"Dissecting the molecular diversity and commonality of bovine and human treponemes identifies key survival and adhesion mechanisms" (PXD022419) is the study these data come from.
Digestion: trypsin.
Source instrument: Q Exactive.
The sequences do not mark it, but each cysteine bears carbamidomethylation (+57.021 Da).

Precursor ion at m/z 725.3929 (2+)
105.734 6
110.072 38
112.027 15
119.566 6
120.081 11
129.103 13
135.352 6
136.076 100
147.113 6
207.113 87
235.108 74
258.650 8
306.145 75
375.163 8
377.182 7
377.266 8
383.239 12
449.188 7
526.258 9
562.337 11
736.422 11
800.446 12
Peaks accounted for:
147.113: y1
383.239: y3
235.108: b2
306.145: b3
377.182: b4
129.103: y1-H2O
207.113: a2
110.072: immonium H
136.076: immonium Y
Proposed peptide: AYAAYSVLIDHVK (good)
Modifications: none | Monoisotopic mass: 1448.7664 Da | Precursor mass error: +3.4 ppm | Explained intensity: 78%